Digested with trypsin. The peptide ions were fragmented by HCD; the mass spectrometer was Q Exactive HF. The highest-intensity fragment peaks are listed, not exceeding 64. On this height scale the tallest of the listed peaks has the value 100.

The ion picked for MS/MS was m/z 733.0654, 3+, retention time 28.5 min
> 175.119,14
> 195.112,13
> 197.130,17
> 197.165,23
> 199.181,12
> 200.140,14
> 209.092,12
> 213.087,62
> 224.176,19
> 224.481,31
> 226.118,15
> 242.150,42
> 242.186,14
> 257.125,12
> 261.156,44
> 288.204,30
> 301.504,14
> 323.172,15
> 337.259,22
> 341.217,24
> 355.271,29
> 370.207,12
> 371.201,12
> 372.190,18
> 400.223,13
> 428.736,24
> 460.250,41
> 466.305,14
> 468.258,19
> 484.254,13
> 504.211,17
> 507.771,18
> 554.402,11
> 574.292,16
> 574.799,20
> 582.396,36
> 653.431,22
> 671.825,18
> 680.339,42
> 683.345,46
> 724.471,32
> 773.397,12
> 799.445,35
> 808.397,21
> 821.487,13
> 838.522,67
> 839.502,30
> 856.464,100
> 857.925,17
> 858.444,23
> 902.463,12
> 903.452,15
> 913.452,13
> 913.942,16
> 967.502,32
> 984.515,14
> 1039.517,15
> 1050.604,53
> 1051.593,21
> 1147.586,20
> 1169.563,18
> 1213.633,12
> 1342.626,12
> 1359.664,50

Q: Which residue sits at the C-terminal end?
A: Lysine (K).

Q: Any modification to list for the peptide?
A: No reportable modification.

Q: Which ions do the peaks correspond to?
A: 261.16 (y2+ +NK); 195.11 (y3++ +Q); 460.25 (y4+ +A); 799.45 (y7+ +PNK); 400.22 (y7++); 856.46 (y8+ +G); 428.74 (y8++); 984.52 (y9+ +Q); 1147.59 (y10+ +Y); 574.29 (y10++); 1359.66 (y12+ +PD); 680.34 (y12++); 808.40 (y15++ +AAN); 857.93 (y16++ +V); 242.19 (b2+ +KL); 355.27 (b3+ +I); 582.40 (b5+ +QV); 653.43 (b6+ +A); 724.47 (b7+ +A); 838.52 (b8+ +N); 1050.60 (b10+ +PD); 1213.63 (b11+ +Y); 371.20 (y3-H2O+); 372.19 (y3-NH3+); 967.50 (y9-NH3+); 484.25 (y9-NH3++); 1342.63 (y12-NH3+); 671.83 (y12-NH3++); 913.45 (y17-NH3++); 224.18 (b2-H2O+); 337.26 (b3-H2O+); 466.31 (b4-NH3+); 821.49 (b8-NH3+); 554.40 (a5+); 200.14 (internal KA); 213.09 (internal PD); 242.15 (internal IQ); 257.13 (internal AAN); 341.22 (internal IQV); 370.21 (internal QVAA); 504.21 (internal PDYQ); 574.80 (y10++ isotope)

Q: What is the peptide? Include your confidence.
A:
1) KLIQVAANPDYQGPNKAQNK (secure, 99%)

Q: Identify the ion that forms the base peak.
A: m/z 856.464 is due to y8+, that is, the last 8 residues (GPNKAQNK), charge 1+.

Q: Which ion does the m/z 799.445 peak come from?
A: The ion y7+ accounts for m/z 799.445: the last 7 residues (PNKAQNK), charge 1+.

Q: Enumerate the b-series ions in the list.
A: b2, b3, b5, b6, b7, b8, b10 and b11.

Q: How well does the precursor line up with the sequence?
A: With a calculated m/z of 733.0623, the error comes to +4.2 ppm.